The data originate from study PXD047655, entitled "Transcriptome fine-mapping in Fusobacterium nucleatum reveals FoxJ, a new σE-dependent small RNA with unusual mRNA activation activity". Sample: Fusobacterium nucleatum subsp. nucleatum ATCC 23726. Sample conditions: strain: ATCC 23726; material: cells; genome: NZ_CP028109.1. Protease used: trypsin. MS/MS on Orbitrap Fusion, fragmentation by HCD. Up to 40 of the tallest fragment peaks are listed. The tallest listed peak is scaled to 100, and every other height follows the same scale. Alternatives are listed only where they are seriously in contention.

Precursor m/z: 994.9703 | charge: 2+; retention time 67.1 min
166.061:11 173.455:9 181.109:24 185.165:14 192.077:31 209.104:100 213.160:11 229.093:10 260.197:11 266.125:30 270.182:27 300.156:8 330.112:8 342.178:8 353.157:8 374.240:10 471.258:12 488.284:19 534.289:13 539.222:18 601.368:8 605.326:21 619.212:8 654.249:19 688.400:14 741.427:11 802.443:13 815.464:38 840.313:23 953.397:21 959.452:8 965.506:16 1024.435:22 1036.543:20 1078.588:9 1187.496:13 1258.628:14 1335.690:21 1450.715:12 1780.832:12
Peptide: AHGSGEN(deam)GEIAYNSLNNIK
Probability: 99%
Theoretical neutral mass: 1987.9235 Da | Cleavages seen: 15 of 18 | Organism: Fusobacterium nucleatum | Observed mass: 1987.926 Da | Order not shown by the fragments: G5-E6, G8-E9, I18-K19
Assignments: 181.11 a2, 209.10 b2, 229.09 internal NN, 260.20 y2, 266.13 b3, 300.16 internal GEI, 342.18 internal LNN, 353.16 b4, 374.24 y3, 471.26 y4-NH3, 488.28 y4, 539.22 b6, 601.37 y5, 654.25 b7, 688.40 y6, 802.44 y7, 840.31 b9, 953.40 b10, 959.45 y18^2+, 965.51 y8, 1024.44 b11, 1036.54 y9, 1187.50 b12, 1335.69 y12, 1450.72 y13, 1780.83 y17